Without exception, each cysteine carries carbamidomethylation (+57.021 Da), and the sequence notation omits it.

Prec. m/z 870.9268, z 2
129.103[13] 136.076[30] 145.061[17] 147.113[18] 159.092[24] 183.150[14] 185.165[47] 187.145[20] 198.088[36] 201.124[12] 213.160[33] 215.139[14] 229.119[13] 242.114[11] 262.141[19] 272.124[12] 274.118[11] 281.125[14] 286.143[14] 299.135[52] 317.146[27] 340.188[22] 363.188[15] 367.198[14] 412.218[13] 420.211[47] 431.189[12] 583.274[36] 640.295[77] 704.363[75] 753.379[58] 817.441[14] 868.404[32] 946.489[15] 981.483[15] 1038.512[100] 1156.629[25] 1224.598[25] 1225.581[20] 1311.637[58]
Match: GSATLSWGIDLGYGTDK
Chance of being right: 0.99
Formula: C77H117N19O27; Calculated monoisotopic mass: 1739.8366 Da; Explained intensity: 66%; Protein match: Major outer sheath protein (TPE_2758, S5ZXI9); Location: 20-36
Assigned peaks:
- 129.103: y1-H2O
- 136.076: Y immonium
- 145.061: b2
- 147.113: y1
- 159.092: W immonium
- 187.145: internal-TL-CO
- 198.088: b3-H2O
- 201.124: internal-LS
- 215.139: internal-TL
- 229.119: internal-ID
- 262.141: y2
- 274.118: internal-SW
- 286.143: internal-GID
- 299.135: b4-H2O
- 317.146: b4
- 363.188: y3
- 412.218: b5-H2O
- 420.211: y4
- 583.274: y5
- 640.295: y6
- 753.379: y7
- 868.404: y8
- 981.483: y9
- 1038.512: y10
- 1224.598: y11

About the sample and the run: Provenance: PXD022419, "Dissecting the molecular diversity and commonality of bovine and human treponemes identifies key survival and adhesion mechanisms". Recorded for this sample: organism: Treponema pedis; material: cell pellet. Protease used: trypsin. These spectra were measured on Q Exactive.